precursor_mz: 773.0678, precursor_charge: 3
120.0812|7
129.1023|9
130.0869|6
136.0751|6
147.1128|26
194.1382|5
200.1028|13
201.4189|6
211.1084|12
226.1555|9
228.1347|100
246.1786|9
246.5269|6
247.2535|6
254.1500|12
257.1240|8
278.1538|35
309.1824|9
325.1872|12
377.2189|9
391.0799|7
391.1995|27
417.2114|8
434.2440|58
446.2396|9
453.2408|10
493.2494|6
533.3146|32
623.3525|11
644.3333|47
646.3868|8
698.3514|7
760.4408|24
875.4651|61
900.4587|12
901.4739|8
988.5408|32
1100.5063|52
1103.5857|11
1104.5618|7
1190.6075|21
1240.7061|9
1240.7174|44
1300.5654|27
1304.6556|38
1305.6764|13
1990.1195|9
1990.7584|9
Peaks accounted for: 147.1128 -> y1 +K, 278.1538 -> y2 +M, 377.2189 -> y3 +V, 434.2440 -> y4 +G, 533.3146 -> y5 +V, 646.3868 -> y6 +L, 760.4408 -> y7 +N, 875.4651 -> y8 +D, 988.5408 -> y9 +I, 1103.5857 -> y10 +D, 1190.6075 -> y11 +S, 1304.6556 -> y12 +N, 228.1347 -> b2 +VQ, 391.1995 -> b3 +Y, 644.3333 -> b6 +PGV, 900.4587 -> b9 +AQG, 129.1023 -> y1-H2O, 130.0869 -> y1-NH3, 417.2114 -> y4-NH3, 211.1084 -> b2-NH3, 698.3514 -> b7-NH3, 200.1028 -> internal AQ, 254.1500 -> internal PGV, 257.1240 -> internal AQG, 325.1872 -> internal PGVA, 136.0751 -> imm(Y)
First choice: VQYPGVAQGINSDIDNLVGVMK
ID confidence: 99%
Alternatives: none close
Chemical formula: C101H165N27O33S
Calculated monoisotopic mass: 2316.1784 Da
Precursor mass error: +1.4 ppm
Intensity explained: 69%
Backbone bonds with an ion: 16 of 21
Organism: Trichoplusia ni
Observed mass: 2316.182 Da

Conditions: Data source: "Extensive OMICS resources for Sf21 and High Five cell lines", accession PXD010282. The study's record names Spodoptera frugiperda and Trichoplusia ni. The sample: strain: High Five; material: cells; extract: tryptic peptides, high pH reversed-phase prefractionated; method: MaxQuant Andromeda peak list, HCD FTMS. Digestion of the proteins employed trypsin. The peak lists were processed by MaxQuant, which moves fragments of known charge to their 1+ m/z.